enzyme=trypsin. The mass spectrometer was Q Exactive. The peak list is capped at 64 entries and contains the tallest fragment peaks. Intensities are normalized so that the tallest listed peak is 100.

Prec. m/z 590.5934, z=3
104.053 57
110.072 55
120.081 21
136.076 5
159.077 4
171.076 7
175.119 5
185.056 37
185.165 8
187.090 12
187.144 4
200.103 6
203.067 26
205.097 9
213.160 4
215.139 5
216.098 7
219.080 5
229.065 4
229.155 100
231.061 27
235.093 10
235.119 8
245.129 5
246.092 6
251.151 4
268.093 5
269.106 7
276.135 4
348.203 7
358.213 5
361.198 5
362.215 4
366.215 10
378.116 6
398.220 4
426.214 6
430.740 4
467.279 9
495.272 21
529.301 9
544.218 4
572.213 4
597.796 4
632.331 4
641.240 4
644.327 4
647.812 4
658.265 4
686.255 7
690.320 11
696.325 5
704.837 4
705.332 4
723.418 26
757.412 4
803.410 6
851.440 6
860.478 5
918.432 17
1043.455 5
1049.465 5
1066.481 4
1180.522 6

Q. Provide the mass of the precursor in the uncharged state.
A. Result 1768.758 Da; calc: (m/z − 1.00728) × 3.

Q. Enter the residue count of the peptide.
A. 15 residues long.

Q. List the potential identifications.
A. DDMNTSDMHPFIHPL, 0.99

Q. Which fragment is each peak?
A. 104.053 imm(M), 110.072 imm(H), 120.081 imm(F), 203.067 a2, 216.098 NT internal, 229.155 y2, 231.061 b2, 235.119 HP internal, 245.129 PF internal, 246.092 MN internal, 251.151 IH internal, 269.106 MH internal, 348.203 y3-H2O, 358.213 PFI internal, 362.215 y6^2+, 366.215 y3, 398.220 FIH internal, 430.740 y7^2+, 495.272 HPFI internal, 647.812 y11^2+, 696.325 y12-NH3^2+, 704.837 y12^2+, 705.332 y12^2+ isotope, 723.418 y6, 860.478 y7

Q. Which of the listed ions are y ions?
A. y2, y3, y6, y7, y11 and y12.